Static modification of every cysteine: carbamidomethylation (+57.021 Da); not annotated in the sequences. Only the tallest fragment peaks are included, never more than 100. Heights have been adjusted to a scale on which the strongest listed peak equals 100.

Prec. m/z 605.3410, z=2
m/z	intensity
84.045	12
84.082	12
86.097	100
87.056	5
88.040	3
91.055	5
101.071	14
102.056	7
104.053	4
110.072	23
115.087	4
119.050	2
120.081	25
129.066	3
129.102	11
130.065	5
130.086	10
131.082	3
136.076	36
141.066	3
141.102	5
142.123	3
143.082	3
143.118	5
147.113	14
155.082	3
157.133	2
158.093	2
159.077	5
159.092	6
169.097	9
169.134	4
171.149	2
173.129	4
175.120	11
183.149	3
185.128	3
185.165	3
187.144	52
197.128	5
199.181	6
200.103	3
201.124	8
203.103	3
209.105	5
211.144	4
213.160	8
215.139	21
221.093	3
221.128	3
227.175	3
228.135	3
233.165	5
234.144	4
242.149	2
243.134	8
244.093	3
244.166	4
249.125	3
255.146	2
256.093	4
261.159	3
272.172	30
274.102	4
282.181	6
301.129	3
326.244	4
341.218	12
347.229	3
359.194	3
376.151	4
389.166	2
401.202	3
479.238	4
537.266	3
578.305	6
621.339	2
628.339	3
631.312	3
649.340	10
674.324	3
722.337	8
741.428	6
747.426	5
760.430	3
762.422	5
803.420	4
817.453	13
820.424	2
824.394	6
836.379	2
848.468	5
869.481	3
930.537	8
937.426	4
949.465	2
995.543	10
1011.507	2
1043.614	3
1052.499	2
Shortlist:
1. TIFTSEALISK	very high, 99%
Mods: none; Theoretical neutral mass: 1208.6653 Da; Neutral mass: 1208.667 Da
Peak annotations:
147.113 → y1+
234.144 → y2+
347.229 → y3+
747.426 → y7+
848.468 → y8+
995.543 → y9+
215.139 → b2+
129.102 → y1-H2O+
130.086 → y1-NH3+
197.128 → b2-H2O+
187.144 → a2+
389.166 → internal TSEA
401.202 → internal SEAL
84.045 → immonium E-H2O
84.082 → immonium K-NH3
86.097 → immonium L/I
102.056 → immonium E
120.081 → immonium F
Likely co-fragmented peptide: ASDITWNFEK (2+), giving b2+ 159.077, b3+ 274.102, y4+ 537.266, y6+ 824.394, y8+ 1052.499

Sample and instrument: Digestion: trypsin. Precursor fragmentation: HCD.